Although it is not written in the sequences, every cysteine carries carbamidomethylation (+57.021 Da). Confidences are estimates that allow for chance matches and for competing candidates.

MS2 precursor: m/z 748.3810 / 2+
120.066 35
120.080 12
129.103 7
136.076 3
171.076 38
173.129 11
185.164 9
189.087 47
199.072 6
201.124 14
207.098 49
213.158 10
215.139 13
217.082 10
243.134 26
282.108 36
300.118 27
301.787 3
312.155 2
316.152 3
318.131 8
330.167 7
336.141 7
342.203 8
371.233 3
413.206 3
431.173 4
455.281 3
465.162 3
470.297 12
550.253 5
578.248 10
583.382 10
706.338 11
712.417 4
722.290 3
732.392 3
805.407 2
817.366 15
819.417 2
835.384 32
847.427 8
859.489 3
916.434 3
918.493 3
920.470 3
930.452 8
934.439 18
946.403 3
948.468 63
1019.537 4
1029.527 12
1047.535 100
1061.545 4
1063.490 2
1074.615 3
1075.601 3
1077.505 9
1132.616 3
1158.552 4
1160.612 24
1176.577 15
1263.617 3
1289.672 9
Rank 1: LSDDFKEIVIEST (99%)
Modifications: none
Theoretical neutral mass: 1494.7454 Da
Mass error: +1.4 ppm
Backbone bonds with an ion: 11 of 12
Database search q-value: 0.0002
Protein match: Cofilin (SMACR_12757, A0A8S9A0L3)
Location: 12-24
Species: Sordaria macrospora
Observed mass: 1494.747 Da
Order not fixed by the main ion series: L1-S2
Ions assigned: 120.07 = y1+; 120.08 = immonium F; 173.13 = a2+; 185.16 = int. IV-CO; 189.09 = y2-H2O+; 199.07 = int. ES-H2O; 201.12 = b2+; 207.10 = y2+; 213.16 = int. IV; 215.14 = int. EI-CO; 217.08 = int. ES; 243.13 = int. EI; 312.16 = int. IES-H2O; 316.15 = b3+; 318.13 = y3-H2O+; 330.17 = int. IES; 336.14 = y3+; 342.20 = int. EIV; 431.17 = b4+; 465.16 = int. SDDF; 470.30 = int. KEIV; 550.25 = a5+; 578.25 = b5+; 706.34 = b6+; 817.37 = b7-H2O+; 835.38 = b7+; 920.47 = a8+; 930.45 = b8-H2O+; 948.47 = b8+; 1019.54 = a9+; 1029.53 = b9-H2O+; 1047.54 = b9+; 1160.61 = b10+; 1289.67 = b11+

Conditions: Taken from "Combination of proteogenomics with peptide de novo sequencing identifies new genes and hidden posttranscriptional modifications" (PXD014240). Source species: Sordaria macrospora. Experimental condition: strain: R19027 (wild type); genotype: wild type; genome: PRJNA391581; material: mycelium; time: 7 days; medium: BMM liquid medium; method: trypsin digestion, pH 8. Enzyme used for proteolysis: trypsin.